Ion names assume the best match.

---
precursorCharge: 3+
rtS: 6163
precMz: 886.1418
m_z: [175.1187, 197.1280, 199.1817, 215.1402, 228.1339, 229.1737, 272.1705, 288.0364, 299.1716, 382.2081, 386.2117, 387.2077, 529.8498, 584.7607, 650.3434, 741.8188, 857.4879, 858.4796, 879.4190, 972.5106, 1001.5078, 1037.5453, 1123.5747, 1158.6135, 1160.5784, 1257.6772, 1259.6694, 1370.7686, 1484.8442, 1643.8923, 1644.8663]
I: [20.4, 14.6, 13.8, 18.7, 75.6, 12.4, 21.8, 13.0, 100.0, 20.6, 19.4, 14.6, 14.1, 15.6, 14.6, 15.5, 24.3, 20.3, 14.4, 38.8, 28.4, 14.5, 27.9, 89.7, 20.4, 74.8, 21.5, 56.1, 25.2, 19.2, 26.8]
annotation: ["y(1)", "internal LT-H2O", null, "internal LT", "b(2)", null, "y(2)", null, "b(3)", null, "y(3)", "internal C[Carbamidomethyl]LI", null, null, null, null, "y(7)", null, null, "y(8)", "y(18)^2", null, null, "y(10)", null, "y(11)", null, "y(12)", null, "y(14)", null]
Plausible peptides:
* INALTAASEAAC[Carbamidomethyl]LIVSVDETIKNPR - 0.99
Mods: carbamidomethylation on C12
Calculated monoisotopic mass: 2655.3902 Da
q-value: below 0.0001
Protein: T-complex protein 1 subunit eta (Cct7, P80313)
Position in protein: 500-524
Species: Mus musculus
Observed mass: 2655.404 Da
Residues the ladder does not order: I1-N2, L4-A7, S8-A11, C12-L13, S16-V17, E19-K22

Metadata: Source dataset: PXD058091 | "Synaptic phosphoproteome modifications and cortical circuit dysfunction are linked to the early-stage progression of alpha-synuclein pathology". The specimen is from Mus musculus. The sample: strain: C57; material: sensorimotor cortex homogenate; treatment: alpha-synuclein preformed fibrils; time: 3 months post-injection; extract: phosphopeptide enrichment (PolyMAC). Proteins were digested with trypsin. The peptide ions were fragmented by HCD; the mass spectrometer was Orbitrap Fusion Lumos.